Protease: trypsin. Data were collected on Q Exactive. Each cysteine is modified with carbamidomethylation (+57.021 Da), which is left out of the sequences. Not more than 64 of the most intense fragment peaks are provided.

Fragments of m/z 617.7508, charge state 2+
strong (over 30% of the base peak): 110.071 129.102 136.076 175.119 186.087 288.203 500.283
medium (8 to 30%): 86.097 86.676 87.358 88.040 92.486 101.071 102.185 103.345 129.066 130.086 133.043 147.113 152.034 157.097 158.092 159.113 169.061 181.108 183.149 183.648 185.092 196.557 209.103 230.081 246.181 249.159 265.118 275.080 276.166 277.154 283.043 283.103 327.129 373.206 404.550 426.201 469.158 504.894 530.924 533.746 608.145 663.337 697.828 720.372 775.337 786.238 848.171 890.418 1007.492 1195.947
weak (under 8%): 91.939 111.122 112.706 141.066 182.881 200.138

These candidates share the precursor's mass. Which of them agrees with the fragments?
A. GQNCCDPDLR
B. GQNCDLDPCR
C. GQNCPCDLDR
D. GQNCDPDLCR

Answer: A (GQNCCDPDLR). b and y ions with a match: 5 for A, 3 for B, 3 for C and 3 for D.

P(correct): 99%
Peak annotations:
288.203  y2
500.283  y4
186.087  b2
175.119  y1
86.097  imm. L/I
169.061  b2-NH3
283.103  b3-NH3
775.337  y6
88.040  imm. D
133.043  imm. C(cam)
158.092  a2
101.071  imm. Q